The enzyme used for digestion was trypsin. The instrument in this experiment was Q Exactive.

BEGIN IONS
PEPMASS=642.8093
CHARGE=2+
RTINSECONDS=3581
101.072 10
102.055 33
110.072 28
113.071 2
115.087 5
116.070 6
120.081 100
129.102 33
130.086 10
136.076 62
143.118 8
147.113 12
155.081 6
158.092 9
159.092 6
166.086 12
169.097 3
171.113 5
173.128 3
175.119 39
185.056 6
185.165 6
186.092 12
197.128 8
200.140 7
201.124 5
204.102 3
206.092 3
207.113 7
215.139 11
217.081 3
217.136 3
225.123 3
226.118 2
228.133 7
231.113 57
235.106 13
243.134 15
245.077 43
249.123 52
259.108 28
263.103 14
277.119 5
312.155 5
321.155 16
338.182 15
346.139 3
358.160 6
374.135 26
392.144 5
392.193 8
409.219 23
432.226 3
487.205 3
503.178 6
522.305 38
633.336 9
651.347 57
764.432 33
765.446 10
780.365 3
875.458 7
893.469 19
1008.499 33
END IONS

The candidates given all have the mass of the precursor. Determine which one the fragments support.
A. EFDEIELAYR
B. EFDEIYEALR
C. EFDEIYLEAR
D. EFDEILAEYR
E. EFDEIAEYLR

The answer is A. Matched b and y ions stand at 10 for A, 7 for B, 7 for C, 8 for D and 7 for E.

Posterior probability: 99%
Peaks accounted for: 102.055: a1 | 120.081: immonium F | 136.076: immonium Y | 158.092: y1-NH3 | 175.119: y1 | 207.113: internal AY-CO | 215.139: internal EI-CO | 217.081: internal DE-CO | 225.123: internal EI-H2O | 235.106: internal AY | 243.134: internal EI | 245.077: internal DE | 249.123: a2 | 259.108: b2-H2O | 263.103: internal FD | 277.119: b2 | 321.155: y2-NH3 | 338.182: y2 | 358.160: internal DEI | 374.135: b3-H2O | 392.144: b3 | 392.193: y3-NH3 | 409.219: y3 | 487.205: internal DEIE | 503.178: b4-H2O | 522.305: y4 | 633.336: y5-H2O | 651.347: y5 | 764.432: y6 | 875.458: y7-H2O | 893.469: y7 | 1008.499: y8